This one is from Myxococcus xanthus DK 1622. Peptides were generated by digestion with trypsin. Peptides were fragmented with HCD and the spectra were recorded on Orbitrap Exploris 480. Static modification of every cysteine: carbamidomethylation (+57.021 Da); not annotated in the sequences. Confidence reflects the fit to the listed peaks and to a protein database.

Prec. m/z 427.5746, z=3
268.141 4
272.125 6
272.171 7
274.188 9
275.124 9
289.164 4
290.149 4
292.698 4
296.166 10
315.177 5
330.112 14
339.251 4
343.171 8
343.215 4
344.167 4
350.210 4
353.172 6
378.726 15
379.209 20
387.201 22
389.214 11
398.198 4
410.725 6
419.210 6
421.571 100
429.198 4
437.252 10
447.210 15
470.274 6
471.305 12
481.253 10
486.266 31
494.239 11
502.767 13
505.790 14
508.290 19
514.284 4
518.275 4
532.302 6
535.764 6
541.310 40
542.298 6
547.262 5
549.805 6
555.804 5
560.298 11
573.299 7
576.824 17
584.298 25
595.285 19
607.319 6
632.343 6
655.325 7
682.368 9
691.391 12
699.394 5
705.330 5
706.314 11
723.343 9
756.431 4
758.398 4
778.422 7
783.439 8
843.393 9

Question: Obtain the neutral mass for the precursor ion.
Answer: The value is 1279.702 Da, the product of (m/z − 1.00728) and 3.

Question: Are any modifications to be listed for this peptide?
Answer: None.

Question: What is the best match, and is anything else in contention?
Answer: QAAARPLSPVDR
Estimated probability: 99%

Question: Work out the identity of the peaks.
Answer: b6-18^2 = 289.164 | y2 = 290.149 | y3 = 389.214 | precursor-18^3 = 421.571 | y8^2 = 470.274 | b5-17 = 481.253 | y4 = 486.266 | y9^2 = 505.790 | y10-18^2 = 532.302 | y10^2 = 541.310 | y5 = 573.299 | y11^2 = 576.824 | b7-17 = 691.391 | b8-17 = 778.422 | y7 = 783.439

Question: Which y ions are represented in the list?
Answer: y2, y3, y4, y5, y7, y8, y9, y10 and y11.